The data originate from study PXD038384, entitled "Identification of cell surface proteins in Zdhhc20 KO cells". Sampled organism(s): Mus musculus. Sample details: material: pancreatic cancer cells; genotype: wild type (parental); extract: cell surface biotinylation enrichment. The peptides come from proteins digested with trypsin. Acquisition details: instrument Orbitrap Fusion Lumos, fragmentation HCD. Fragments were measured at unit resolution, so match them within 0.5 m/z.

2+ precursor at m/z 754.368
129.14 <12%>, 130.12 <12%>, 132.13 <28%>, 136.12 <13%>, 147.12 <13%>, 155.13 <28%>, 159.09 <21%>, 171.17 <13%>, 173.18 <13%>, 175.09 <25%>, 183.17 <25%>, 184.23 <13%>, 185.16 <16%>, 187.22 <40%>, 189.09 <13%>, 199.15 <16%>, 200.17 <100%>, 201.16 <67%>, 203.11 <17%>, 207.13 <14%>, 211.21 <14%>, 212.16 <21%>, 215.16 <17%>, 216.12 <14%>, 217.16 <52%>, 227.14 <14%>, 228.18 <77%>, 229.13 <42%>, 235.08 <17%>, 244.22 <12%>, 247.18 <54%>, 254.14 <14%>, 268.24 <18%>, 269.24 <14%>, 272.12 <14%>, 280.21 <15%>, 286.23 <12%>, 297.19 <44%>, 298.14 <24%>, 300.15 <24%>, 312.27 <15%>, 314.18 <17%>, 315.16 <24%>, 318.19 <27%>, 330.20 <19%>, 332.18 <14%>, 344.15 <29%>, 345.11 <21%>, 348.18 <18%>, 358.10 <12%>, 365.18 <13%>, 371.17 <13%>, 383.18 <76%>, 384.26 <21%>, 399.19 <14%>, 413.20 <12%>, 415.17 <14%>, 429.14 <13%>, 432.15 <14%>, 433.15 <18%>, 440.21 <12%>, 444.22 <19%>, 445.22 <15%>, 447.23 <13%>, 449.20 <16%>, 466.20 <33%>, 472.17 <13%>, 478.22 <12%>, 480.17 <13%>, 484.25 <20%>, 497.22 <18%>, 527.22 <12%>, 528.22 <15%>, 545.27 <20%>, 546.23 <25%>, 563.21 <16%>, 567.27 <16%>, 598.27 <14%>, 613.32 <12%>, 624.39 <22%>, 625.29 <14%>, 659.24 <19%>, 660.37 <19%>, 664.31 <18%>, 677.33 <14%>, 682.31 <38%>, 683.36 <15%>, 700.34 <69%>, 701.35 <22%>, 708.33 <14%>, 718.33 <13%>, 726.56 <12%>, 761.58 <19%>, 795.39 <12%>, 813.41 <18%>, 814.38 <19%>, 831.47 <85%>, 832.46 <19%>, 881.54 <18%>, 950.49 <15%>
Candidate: NLSFTNPGLDTTDL (high, 99%)
Modified residues: none
Elemental formula: C65H102N16O25
Theoretical neutral mass: 1506.7202 Da
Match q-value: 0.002
Protein's organism: Mus musculus
Observed mass: 1506.721 Da
Marked peaks: 132.13 (y1), 200.17 (a2), 211.21 (b2-NH3), 228.18 (b2), 247.18 (y2), 297.19 (b3-H2O), 315.16 (b3), 348.18 (y3), 444.22 (b4-H2O), 449.20 (y4), 545.27 (b5-H2O), 546.23 (b5-NH3 or y5-H2O), 660.37 (b6-NH3), 677.33 (y6 or b6), 813.41 (b8-H2O or y8-H2O), 814.38 (b8-NH3), 831.47 (y8), 832.46 (y8 isotope)